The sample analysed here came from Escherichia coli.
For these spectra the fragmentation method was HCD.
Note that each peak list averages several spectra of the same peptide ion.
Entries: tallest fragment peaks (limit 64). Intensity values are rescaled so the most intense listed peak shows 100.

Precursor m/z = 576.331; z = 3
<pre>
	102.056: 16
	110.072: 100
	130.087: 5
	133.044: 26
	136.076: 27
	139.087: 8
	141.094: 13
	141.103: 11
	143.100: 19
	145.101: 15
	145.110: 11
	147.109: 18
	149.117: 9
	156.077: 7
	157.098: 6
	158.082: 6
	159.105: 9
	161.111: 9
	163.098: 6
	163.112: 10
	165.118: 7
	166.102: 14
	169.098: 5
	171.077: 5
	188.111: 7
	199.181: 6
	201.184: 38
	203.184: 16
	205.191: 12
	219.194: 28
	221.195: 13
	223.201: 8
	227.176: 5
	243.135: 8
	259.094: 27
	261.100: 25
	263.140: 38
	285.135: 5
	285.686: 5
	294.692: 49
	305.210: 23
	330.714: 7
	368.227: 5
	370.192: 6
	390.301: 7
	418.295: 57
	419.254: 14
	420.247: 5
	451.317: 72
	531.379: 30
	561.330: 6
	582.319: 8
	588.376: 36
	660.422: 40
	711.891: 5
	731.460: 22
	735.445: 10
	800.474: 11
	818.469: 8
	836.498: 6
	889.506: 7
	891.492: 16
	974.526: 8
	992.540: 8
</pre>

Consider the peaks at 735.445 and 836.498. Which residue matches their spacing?
Measured gap 101.053 versus residue mass 101.048: a match to threonine (T).

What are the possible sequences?
[+304.2054]-LLEAC[+57.0215]TFHK[+304.2054]
Estimated confidence: firm

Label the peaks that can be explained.
  102.06 immonium E
  110.07 immonium H
  133.04 immonium C(cam)
  243.14 internal LE
  285.14 internal FH
  294.69 y2^2
  305.21 whole tag
  368.23 y3^2
  390.30 a1
  418.30 b1
  451.32 y1
  531.38 b2
  588.38 y2
  660.42 b3
  731.46 b4
  735.45 y3
  836.50 y4
  891.49 b5
  974.53 b6-H2O
  992.54 b6

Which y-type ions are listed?
y1, y2, y3 and y4.

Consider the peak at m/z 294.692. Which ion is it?
m/z 294.692 corresponds to y2^2, i.e. the last 2 residues (HK), charge 2+.

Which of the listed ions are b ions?
b1, b2, b3, b4, b5 and b6.